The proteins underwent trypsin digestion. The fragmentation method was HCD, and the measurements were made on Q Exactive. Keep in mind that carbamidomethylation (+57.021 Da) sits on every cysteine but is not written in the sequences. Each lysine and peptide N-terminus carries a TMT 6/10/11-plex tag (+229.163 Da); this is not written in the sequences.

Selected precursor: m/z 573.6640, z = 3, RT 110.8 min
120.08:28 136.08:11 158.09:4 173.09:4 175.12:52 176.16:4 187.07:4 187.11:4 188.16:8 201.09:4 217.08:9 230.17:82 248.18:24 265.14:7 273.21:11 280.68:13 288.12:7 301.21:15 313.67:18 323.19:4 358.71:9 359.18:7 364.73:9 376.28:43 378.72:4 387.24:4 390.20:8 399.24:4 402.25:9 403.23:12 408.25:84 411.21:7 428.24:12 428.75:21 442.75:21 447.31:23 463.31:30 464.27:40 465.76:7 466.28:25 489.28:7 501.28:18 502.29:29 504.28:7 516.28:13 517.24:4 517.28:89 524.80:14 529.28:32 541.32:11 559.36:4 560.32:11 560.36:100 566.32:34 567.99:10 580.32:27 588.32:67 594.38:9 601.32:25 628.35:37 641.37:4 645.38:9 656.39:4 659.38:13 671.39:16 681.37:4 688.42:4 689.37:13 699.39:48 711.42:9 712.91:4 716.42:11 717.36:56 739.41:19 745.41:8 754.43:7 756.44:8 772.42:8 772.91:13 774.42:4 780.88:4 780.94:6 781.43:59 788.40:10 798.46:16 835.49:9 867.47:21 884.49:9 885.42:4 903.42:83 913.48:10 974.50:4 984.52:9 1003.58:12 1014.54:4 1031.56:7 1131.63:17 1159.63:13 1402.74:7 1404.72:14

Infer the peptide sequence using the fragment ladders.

The precursor ion (m/z 573.6640, charge 3+) has a neutral mass of 1717.970 Da.

With water plus a proton (19.018) as the starting point, the y ladder from the C-terminus reads:
y1 376.28: +357.26 = K(+229.16)
y2 463.31: +87.03 = S
y3 560.36: +97.05 = P
y4 688.42: +128.06 = Q
y5 835.49: +147.07 = F
From: last y ion; to: whole peptide (MH+); difference: 883.49 = a gap, left open

b-ion series, N-terminus onward, starting at 1.007 (a proton):
b1 390.20: +389.19 = C(+57.02) with the terminal +229.16
b 756.44: +366.24 = a gap, left open
b 884.49: +128.05 = Q
b 1031.56: +147.07 = F
b 1159.63: +128.07 = Q
Remainder from the last b ion to MH+ minus water: 541.34 = a gap, left open

Sequence with mass gaps: C[366.24 Da]QFQPSK.

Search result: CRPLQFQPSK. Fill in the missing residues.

RPL accounts for the 366.24 gap (calc. 366.238).
The peptide's calculated mass is 1717.970 Da.

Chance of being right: 99%
What each peak is:
376.28  y1
463.31  y2
560.36  y3
280.68  y3++
688.42  y4
835.49  y5
390.20  b1
756.44  b4
378.72  b4++
884.49  b5
442.75  b5++
1031.56  b6
516.28  b6++
1159.63  b7
580.32  b7++
671.39  y4-NH3
656.39  y9-H2O++
529.28  b2-NH3
265.14  b2-NH3++
313.67  b3-NH3++
739.41  b4-NH3
867.47  b5-NH3
1014.54  b6-NH3
1131.63  a7
567.99  precursor-NH3+++
120.08  imm F
230.17  whole tag